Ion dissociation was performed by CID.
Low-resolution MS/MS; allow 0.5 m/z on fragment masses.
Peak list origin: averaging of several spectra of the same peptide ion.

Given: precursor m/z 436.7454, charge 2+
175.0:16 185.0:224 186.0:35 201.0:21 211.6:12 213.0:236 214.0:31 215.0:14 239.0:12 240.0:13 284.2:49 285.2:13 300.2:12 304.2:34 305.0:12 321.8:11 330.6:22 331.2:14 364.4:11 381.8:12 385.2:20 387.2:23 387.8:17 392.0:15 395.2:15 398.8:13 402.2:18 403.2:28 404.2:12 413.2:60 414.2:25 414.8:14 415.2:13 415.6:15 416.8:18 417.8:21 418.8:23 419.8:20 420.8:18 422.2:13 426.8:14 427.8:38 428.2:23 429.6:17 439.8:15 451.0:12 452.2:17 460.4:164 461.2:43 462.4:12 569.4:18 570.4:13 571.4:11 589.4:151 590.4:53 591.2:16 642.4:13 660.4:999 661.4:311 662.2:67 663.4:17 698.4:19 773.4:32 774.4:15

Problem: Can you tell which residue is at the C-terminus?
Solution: Arginine, i.e. R.

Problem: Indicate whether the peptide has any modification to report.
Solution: No modification to report.

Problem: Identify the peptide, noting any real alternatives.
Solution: {"VLAEGVER": "99%"}

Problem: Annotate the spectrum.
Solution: 185.0 [a2], 213.0 [b2], 284.2 [b3], 304.2 [y2], 330.6 [y6^2], 387.2 [y7^2], 403.2 [y3], 413.2 [b4], 427.8 [p-18^2], 460.4 [y4], 461.2 [y4+i], 589.4 [y5], 590.4 [y5+i], 660.4 [y6], 661.4 [y6+i], 773.4 [y7], 774.4 [y7+i]

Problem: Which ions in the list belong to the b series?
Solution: b2, b3 and b4.

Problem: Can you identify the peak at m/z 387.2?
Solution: For m/z 387.2, the assignment is y7^2: the last 7 residues (LAEGVER), charge 2+.